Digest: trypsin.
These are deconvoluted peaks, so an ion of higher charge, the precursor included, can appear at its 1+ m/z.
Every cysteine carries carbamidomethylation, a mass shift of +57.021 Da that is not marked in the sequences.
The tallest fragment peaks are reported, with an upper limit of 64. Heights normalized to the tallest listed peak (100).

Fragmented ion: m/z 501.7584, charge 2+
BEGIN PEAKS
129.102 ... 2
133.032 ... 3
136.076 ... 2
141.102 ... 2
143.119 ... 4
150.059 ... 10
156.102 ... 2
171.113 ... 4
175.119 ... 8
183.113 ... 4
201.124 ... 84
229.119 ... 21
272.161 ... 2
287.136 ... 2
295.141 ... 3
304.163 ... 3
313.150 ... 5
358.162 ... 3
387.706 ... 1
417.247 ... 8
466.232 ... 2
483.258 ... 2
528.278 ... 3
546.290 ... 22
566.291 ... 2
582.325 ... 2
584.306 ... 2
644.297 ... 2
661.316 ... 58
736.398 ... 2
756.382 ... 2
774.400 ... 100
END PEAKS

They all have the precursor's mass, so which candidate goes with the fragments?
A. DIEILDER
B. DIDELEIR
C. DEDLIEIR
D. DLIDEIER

DLIDEIER, option D. Compare the matched b and y ions: 6 for A, 5 for B, 2 for C and 8 for D.

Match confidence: 0.99
Marked peaks: 175.119 = y1; 201.124 = a2; 229.119 = b2; 287.136 = y2-NH3; 304.163 = y2; 358.162 = int IDE; 387.706 = y6++; 417.247 = y3; 528.278 = y4-H2O; 546.290 = y4; 661.316 = y5; 774.400 = y6